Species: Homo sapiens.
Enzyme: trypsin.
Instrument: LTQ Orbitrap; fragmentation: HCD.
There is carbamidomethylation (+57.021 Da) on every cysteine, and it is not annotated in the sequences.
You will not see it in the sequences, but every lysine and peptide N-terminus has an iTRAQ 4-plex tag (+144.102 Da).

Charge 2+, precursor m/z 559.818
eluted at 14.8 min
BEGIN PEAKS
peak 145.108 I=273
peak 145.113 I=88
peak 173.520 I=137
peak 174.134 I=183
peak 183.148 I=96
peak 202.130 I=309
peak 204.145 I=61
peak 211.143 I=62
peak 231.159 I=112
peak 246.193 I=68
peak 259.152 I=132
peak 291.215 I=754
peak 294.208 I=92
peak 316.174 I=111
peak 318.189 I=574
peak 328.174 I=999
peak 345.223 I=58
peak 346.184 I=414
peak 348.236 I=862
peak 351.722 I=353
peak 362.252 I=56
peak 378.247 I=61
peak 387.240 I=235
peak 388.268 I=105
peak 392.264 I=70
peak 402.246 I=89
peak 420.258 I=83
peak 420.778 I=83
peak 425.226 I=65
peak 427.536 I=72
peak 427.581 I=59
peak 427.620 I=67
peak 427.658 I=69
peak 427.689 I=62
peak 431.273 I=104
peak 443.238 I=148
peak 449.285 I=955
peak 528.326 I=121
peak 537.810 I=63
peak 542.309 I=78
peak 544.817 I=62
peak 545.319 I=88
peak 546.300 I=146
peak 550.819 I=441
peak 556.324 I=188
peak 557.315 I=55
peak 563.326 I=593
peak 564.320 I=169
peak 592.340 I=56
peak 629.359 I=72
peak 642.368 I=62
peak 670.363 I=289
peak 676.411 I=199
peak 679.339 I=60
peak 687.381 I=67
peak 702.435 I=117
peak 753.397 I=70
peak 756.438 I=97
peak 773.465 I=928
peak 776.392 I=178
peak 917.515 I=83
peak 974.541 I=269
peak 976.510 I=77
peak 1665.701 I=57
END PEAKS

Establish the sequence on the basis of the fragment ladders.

Precursor at m/z 559.818 and 2+, hence neutral mass 1117.621 Da.

y ions: C-terminus first, starting mass water plus a proton (19.018):
y1 291.215: +272.197 = K(+144.10)
y2 348.236: +57.021 = G
y3 449.285: +101.049 = T
y4 563.326: +114.041 = N
y5 676.411: +113.085 = L/I
y6 773.465: +97.054 = P
y8 917.515: +144.050 = a gap, perhaps G + S
Intact peptide (MH+) less the final y ion: 201.11 = G with the terminal +144.10

b series, read from the N-terminus, starting from a proton (1.007):
b1 202.130: +201.123 = G with the terminal +144.10
b2 259.152: +57.022 = G
b3 346.184: +87.032 = S
b4 443.238: +97.054 = P
b5 556.324: +113.086 = L/I
b6 670.363: +114.039 = N
Beyond the last b ion, up to the whole peptide (MH+, less water): 430.26 = residues left unassigned

So the match is GGSPLNTGK, and its mass works out to 1117.634 Da. The ladders do not distinguish L from I.

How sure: 0.90
Annotation:
y1 291.22
y2 348.24
y3 449.29
y4 563.33
y5 676.41
y6 773.47
y6^2 387.24
y8 917.52
b1 202.13
b2 259.15
b3 346.18
b4 443.24
b5 556.32
b6 670.36
y3-18 431.27
y4-18 545.32
y4-17 546.30
y6-17 756.44
b3-18 328.17
b4-18 425.23
b7-18 753.40
a1 174.13
a2 231.16
a3 318.19
a5 528.33
a6 642.37
precursor-18^2 550.82
int PL-28 183.15
int PL 211.14
whole tag 145.11